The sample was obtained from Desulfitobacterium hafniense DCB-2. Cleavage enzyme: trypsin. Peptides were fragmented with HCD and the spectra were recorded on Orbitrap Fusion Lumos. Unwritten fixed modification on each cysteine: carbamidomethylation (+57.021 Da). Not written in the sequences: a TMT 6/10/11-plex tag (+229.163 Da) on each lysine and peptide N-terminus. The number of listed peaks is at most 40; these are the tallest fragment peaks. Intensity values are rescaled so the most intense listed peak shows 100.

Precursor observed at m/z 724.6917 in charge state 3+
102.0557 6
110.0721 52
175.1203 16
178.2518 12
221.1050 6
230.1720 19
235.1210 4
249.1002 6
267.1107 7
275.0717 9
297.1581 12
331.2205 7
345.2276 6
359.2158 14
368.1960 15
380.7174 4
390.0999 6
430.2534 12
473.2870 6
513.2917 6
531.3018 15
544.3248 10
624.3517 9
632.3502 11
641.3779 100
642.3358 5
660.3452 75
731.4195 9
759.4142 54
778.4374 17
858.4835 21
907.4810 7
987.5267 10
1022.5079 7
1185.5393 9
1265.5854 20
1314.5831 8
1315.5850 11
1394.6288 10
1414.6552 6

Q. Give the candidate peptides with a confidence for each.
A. EATEVVEM(+31.99)DEHPAQAVR [90%]

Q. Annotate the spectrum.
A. 102.0557 is immonium E; 110.0721 is immonium H; 175.1203 is y(1); 230.1720 is cleaved tag; 235.1210 is HP internal; 249.1002 is EH-H2O internal; 267.1107 is EH internal; 297.1581 is PAQ internal; 331.2205 is a(1); 345.2276 is y(3); 359.2158 is b(1); 368.1960 is PAQA internal; 430.2534 is b(2); 473.2870 is y(4); 513.2917 is b(3)-H2O; 531.3018 is b(3); 544.3248 is y(5); 624.3517 is y(6)-NH3; 632.3502 is a(4); 641.3779 is y(6); 642.3358 is b(4)-H2O; 660.3452 is b(4); 731.4195 is a(5); 759.4142 is b(5); 778.4374 is y(7); 858.4835 is b(6); 907.4810 is y(8); 987.5267 is b(7); 1022.5079 is y(9); 1185.5393 is y(10); 1265.5854 is b(9); 1314.5831 is y(11); 1315.5850 is y(11) 13C; 1394.6288 is b(10)